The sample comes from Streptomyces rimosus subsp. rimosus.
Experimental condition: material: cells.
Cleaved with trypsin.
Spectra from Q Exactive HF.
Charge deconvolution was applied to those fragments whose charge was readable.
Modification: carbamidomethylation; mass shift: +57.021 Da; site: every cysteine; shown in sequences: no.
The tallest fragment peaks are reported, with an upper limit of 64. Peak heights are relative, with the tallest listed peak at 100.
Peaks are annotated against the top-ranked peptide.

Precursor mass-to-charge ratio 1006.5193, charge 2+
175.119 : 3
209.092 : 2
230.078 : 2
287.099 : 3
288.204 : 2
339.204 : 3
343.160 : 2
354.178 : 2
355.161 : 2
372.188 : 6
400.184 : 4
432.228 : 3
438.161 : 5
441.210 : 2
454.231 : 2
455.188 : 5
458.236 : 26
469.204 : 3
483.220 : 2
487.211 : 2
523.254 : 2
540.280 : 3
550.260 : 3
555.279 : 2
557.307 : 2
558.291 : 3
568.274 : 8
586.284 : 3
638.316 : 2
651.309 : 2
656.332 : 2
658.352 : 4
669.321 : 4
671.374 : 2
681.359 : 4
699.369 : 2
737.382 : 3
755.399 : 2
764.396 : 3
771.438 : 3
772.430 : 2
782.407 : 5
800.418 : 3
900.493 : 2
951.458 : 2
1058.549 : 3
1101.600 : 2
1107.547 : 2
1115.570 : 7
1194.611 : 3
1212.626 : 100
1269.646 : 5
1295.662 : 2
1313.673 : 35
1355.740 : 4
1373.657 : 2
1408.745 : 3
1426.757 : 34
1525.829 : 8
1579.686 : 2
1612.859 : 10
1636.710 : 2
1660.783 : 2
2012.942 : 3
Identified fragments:
y1 175.119
b3 230.078
b4 287.099
int GDGL 343.160
a5 372.188
b5 400.184
y4-NH3 441.210
y4 458.236
b6-H2O 469.204
b6 487.211
y5-NH3 540.280
int PGGTEI 555.279
y5 557.307
y11++ 558.291
b7-H2O 568.274
b7 586.284
y6 658.352
a8 671.374
b8-H2O 681.359
b8 699.369
y7 771.438
b9-H2O 782.407
b9 800.418
y10 1058.549
y11 1115.570
y12-H2O 1194.611
y12 1212.626
y13-H2O 1295.662
y13 1313.673
y14-H2O 1408.745
y14 1426.757
y15 1525.829
y16 1612.859
Ranked matches: {"GGDGLSVLTPGGTEITVPGER": "99%"}
Modified residues: none; Mass error: +0.9 ppm; Explained intensity: 79%; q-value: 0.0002; Source protein: 2-dehydro-3-deoxygluconokinase (kdgK4, A0ABY3ZB61); Order taken from the database: G1-D3, G12-E14, P18-E20